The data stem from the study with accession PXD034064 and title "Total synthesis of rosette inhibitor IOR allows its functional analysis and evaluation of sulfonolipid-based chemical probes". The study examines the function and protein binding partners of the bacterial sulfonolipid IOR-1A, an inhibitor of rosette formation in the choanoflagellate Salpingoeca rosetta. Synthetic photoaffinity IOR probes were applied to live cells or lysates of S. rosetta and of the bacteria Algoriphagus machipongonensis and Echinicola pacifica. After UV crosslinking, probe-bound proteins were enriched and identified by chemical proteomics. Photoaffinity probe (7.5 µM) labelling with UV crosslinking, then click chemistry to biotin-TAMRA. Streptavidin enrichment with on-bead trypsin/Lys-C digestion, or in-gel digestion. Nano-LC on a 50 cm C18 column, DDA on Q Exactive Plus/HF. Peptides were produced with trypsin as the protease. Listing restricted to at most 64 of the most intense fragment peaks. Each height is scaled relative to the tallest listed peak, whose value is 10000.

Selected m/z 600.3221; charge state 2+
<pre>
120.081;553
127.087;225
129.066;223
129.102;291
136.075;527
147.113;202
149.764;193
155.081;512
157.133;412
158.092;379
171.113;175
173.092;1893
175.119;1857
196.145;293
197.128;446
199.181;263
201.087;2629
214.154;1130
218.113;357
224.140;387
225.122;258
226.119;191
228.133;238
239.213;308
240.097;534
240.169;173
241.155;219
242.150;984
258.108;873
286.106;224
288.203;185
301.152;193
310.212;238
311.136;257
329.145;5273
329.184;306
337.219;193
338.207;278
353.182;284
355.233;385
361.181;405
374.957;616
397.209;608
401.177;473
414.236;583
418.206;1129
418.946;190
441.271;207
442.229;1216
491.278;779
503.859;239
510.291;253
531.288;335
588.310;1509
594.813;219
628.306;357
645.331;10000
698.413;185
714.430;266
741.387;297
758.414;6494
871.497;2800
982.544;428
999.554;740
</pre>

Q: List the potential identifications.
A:
  AEQLIGGLGGER: very strong

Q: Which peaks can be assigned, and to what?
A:
y1-NH3 158.092
IG internal 171.113
a2 173.092
y1 175.119
b2 201.087
QL-CO internal 214.154
IGG internal 228.133
EQ-H2O internal 240.097
QL internal 242.150
EQ internal 258.108
a3 301.152
b3-H2O 311.136
b3 329.145
QLI internal 355.233
y3 361.181
y4-NH3 401.177
a4 414.236
y4 418.206
b4 442.229
y10-H2O++ 491.278
y5 531.288
y6 588.310
y7-NH3 628.306
y7 645.331
y8-NH3 741.387
y8 758.414
y9 871.497
y10 999.554

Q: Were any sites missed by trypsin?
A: None were missed.

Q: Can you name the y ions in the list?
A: y1, y3, y4, y5, y6, y7, y8, y9 and y10.